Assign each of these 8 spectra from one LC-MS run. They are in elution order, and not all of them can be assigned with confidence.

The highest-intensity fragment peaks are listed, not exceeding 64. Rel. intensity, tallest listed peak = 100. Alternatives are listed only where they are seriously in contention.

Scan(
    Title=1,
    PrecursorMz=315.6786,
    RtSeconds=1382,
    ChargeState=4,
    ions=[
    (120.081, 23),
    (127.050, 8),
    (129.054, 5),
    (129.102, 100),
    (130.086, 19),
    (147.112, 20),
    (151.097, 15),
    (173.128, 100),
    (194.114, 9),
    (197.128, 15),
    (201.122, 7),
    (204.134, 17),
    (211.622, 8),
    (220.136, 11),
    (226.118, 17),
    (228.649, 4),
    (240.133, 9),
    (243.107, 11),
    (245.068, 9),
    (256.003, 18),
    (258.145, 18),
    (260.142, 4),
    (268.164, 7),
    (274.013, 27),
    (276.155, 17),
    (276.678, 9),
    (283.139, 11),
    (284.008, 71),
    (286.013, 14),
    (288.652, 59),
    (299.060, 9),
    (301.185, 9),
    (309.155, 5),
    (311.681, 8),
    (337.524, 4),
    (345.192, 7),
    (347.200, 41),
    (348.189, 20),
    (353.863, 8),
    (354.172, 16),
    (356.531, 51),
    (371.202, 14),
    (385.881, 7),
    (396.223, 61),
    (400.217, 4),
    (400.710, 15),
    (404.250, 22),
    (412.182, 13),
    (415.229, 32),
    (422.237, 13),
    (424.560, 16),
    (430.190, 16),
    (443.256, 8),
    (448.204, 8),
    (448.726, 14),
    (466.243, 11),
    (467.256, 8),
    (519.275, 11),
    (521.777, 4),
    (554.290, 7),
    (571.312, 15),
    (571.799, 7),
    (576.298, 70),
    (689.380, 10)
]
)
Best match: SLKNQIGDKEK (firm)
Error: -2.2 ppm
Intensity explained: 47%
From protein: Endoplasmic reticulum chaperone BiP (HSPA5, P11021)
Peak labels: 129.102 (y1-H2O), 173.128 (a2), 576.298 (y5), 288.652 (y5++), 404.250 (y3), 147.112 (y1), 130.086 (y1-NH3), 258.145 (y2-H2O), 276.155 (y2), 430.190 (int. GDKE), 571.312 (b5), 400.710 (y7-NH3++), 371.202 (int. KNQ), 466.243 (y8++), 519.275 (y4), 689.380 (y6), 194.114 (y3-NH3++), 443.256 (b4), 353.863 (y9+++), 554.290 (b5-NH3), 201.122 (b2), 345.192 (y6++), 400.217 (y7-H2O++), 260.142 (y4++), 521.777 (y9-NH3++)

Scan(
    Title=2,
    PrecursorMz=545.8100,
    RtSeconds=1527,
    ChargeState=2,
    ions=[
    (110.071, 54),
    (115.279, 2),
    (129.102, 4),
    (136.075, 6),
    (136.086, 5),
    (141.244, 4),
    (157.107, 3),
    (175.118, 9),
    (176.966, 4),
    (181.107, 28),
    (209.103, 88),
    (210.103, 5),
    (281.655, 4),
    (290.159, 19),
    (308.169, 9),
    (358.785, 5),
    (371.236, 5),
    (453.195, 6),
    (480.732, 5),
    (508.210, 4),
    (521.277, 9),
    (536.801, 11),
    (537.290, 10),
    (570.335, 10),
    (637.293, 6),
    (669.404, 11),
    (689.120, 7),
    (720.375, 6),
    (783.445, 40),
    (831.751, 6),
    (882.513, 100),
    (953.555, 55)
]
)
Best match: HAVNVAQPVR (firm)
Error: +1.0 ppm
Intensity explained: 87%
From protein: Integral membrane protein DGCR2/IDD (DGCR2, P98153)
Peak labels: 882.513 (y8), 209.103 (b2), 953.555 (y9), 110.071 (immonium H), 783.445 (y7), 181.107 (a2), 290.159 (b3-H2O), 669.404 (y6), 536.801 (precursor-H2O++), 570.335 (y5), 537.290 (precursor-NH3++), 521.277 (b5), 308.169 (b3), 175.118 (y1), 720.375 (b7), 371.236 (y3), 157.107 (y1-H2O)

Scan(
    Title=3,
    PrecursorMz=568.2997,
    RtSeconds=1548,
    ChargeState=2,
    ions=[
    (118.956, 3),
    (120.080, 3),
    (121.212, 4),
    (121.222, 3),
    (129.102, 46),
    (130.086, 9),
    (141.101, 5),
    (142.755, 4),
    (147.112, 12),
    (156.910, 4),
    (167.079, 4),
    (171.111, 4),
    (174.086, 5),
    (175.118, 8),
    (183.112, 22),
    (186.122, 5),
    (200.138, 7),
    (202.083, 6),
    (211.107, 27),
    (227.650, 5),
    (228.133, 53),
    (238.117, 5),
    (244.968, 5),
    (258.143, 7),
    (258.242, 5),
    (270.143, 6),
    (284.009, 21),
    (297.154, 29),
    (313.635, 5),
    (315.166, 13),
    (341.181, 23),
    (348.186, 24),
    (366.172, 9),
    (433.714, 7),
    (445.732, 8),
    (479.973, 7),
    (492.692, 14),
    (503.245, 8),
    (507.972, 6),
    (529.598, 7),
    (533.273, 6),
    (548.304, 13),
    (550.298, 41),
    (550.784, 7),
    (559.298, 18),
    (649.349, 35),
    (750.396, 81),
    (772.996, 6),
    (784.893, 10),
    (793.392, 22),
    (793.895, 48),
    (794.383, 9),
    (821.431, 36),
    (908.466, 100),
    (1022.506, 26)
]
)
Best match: LNSATTSLNSK (firm)
Error: -2.8 ppm
Intensity explained: 61%
From protein: T-complex protein 1 subunit delta (CCT4, P50991)
Peak labels: 908.466 (y9), 750.396 (y7), 228.133 (b2), 129.102 (y1-H2O), 821.431 (y8), 649.349 (y6), 297.154 (b3-H2O), 211.107 (b2-NH3), 1022.506 (y10), 348.186 (y3), 559.298 (precursor-H2O++), 315.166 (b3), 548.304 (y5), 147.112 (y1), 130.086 (y1-NH3), 503.245 (y10-NH3++), 445.732 (y9-H2O++), 200.138 (a2), 202.083 (int. NS), 174.086 (int. NS-CO)

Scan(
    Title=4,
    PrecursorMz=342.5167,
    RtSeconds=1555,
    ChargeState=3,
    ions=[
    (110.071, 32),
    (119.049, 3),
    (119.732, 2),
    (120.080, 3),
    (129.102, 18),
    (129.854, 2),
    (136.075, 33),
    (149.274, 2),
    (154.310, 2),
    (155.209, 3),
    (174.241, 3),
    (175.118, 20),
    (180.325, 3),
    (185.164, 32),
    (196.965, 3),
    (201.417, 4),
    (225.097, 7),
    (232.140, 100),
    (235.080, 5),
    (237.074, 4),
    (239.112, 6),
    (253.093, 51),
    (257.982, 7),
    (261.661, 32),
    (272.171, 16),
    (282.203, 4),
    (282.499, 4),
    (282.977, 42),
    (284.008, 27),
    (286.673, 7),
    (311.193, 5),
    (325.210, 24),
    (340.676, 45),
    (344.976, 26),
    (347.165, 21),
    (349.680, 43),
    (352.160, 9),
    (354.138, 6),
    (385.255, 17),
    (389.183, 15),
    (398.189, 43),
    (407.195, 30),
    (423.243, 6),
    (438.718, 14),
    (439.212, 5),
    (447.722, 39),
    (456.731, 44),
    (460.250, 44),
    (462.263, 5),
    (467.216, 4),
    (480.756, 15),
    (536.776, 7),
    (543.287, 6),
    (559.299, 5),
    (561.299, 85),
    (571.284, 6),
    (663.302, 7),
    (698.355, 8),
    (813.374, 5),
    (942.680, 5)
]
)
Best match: LVDHTLDGR (firm)
Error: -1.8 ppm
Intensity explained: 63%
From protein: Fatty acid synthase (FASN, P49327)
Peak labels: 232.140 (y2), 561.299 (y5), 253.093 (int. DH), 340.676 (y6-H2O++), 456.731 (y8++), 460.250 (y4), 349.680 (y6++), 398.189 (y7-H2O++), 447.722 (y8-H2O++), 185.164 (a2), 110.071 (immonium H), 407.195 (y7++), 347.165 (y3), 175.118 (y1), 352.160 (int. VDH), 698.355 (y6), 225.097 (int. DH-CO), 543.287 (y5-H2O), 354.138 (int. DHT), 239.112 (int. HT), 813.374 (y7)

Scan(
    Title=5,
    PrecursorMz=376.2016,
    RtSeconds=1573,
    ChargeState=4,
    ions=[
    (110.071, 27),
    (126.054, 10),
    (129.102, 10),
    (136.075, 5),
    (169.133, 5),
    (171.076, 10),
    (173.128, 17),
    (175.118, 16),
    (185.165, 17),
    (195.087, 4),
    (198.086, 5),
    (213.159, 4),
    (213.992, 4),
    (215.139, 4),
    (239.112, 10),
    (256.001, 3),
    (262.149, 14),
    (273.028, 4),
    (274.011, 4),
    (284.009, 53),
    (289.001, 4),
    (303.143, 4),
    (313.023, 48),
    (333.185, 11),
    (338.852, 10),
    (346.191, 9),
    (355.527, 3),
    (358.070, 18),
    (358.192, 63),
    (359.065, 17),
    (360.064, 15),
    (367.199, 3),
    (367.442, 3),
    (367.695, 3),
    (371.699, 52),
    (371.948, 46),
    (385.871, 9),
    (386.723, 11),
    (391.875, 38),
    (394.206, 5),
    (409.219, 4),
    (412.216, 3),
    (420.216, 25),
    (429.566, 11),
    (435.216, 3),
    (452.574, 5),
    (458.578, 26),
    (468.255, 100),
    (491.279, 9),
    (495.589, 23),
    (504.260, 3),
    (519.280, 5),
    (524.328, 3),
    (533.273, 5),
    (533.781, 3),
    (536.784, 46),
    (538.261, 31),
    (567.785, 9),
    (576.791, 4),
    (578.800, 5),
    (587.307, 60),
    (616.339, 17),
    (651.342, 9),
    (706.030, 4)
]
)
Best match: QSITHYRPVSASR (firm)
Error: -1.6 ppm
Intensity explained: 60%
From protein: Emerin (EMD, P50402)
Peak labels: 468.255 (y8++), 358.192 (y9+++), 587.307 (y10++), 371.699 (precursor-H2O++++), 371.948 (precursor-NH3++++), 536.784 (y9++), 391.875 (y10+++), 110.071 (immonium H), 458.578 (y12+++), 420.216 (y4), 616.339 (y6), 175.118 (y1), 262.149 (y2), 386.723 (y7++), 429.566 (y11+++), 333.185 (y3), 239.112 (int. TH), 136.075 (immonium Y), 533.273 (b9-NH3++), 519.280 (y5), 578.800 (y10-NH3++), 198.086 (b2-H2O), 215.139 (int. IT), 576.791 (b10-NH3++), 435.216 (b7-NH3++), 412.216 (b4-H2O)

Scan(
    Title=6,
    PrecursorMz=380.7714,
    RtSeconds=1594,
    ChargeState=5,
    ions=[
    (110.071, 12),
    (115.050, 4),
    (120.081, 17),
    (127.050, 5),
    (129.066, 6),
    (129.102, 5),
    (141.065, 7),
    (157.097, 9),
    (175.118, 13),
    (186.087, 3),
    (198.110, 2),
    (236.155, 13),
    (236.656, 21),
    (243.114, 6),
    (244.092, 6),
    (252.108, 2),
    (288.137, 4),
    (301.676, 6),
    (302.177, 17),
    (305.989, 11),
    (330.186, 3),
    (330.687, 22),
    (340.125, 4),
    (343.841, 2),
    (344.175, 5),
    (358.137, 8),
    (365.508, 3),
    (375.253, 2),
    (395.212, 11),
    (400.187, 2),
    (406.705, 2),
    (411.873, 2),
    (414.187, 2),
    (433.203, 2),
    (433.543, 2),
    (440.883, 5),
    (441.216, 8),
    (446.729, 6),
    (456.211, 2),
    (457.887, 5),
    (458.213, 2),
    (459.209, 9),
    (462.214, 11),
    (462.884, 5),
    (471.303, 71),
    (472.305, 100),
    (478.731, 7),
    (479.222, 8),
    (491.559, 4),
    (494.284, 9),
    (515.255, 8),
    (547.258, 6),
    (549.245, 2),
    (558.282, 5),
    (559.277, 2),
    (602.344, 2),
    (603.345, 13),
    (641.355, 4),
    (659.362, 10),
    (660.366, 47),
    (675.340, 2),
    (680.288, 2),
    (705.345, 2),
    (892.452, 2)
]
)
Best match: GGAGDASSGFHGGHFVHM(+15.99)R (firm)
Error: -1.3 ppm
Intensity explained: 23%
From protein: Heterogeneous nuclear ribonucleoprotein H3 (HNRNPH3, P31942)
Peak labels: 120.081 (immonium F), 175.118 (y1), 110.071 (immonium H), 395.212 (y3-CH4SO), 462.214 (y12+++), 494.284 (y4-CH4SO), 459.209 (y3), 358.137 (b5), 515.255 (y9-CH4SO++), 478.731 (y8++), 446.729 (y8-CH4SO++), 547.258 (y9++), 558.282 (y4), 340.125 (b5-H2O), 115.050 (b2), 186.087 (b3), 705.345 (y5), 892.452 (y8-CH4SO), 433.203 (y11+++)

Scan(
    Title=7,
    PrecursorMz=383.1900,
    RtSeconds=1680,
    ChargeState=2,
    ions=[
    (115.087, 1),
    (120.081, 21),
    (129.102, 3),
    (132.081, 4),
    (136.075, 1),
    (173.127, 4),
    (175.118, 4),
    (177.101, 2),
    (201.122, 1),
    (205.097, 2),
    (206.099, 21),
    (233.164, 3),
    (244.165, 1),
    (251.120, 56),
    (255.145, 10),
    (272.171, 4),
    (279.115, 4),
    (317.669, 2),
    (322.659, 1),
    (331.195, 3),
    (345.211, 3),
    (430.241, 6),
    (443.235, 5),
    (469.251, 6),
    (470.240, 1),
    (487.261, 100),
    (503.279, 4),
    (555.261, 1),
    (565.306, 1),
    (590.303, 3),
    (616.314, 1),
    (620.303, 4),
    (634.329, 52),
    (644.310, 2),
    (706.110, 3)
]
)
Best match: MFGGTPR (firm)
Error: +2.0 ppm
Intensity explained: 79%
From protein: DnaJ homolog subfamily B member 11 (DNAJB11, Q9UBS4)
Peak labels: 487.261 (y5), 251.120 (a2), 634.329 (y6), 120.081 (immonium F), 255.145 (y2-NH3), 469.251 (y5-H2O), 430.241 (y4), 272.171 (y2), 279.115 (b2), 175.118 (y1), 177.101 (int. FG-CO), 205.097 (int. FG), 317.669 (y6++), 616.314 (y6-H2O)

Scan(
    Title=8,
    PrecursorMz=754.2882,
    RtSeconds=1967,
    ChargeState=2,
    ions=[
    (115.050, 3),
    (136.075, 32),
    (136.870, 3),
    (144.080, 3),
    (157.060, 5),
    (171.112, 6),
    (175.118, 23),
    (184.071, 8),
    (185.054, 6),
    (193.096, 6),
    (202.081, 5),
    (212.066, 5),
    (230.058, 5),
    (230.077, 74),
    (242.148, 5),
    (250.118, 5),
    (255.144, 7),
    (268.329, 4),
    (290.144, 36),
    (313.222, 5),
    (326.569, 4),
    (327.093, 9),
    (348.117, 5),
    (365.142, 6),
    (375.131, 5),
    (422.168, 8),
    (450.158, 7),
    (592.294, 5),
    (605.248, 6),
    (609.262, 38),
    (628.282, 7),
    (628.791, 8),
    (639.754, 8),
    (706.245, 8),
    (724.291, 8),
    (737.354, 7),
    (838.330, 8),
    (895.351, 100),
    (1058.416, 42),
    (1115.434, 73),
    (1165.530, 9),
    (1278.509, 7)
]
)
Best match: NN(+0.98)YGYGNDGFDDR (tentative); N(+0.98)NYGYGNDGFDDR (tentative)
The site of the modification is ambiguous.
From protein: Heterogeneous nuclear ribonucleoprotein H3 (HNRNPH3, P31942)
Peak labels for the first candidate: 895.351 (y8), 230.077 (b2), 1115.434 (y10), 1058.416 (y9), 609.262 (y5), 290.144 (y2), 136.075 (immonium Y), 175.118 (y1), 639.754 (y11++), 724.291 (y6), 422.168 (a4), 838.330 (y7), 450.158 (b4), 1278.509 (y11), 365.142 (a3), 202.081 (a2), 375.131 (b3-H2O), 212.066 (b2-H2O)

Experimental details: Biological source: Homo sapiens. The spectra were recorded with HCD fragmentation.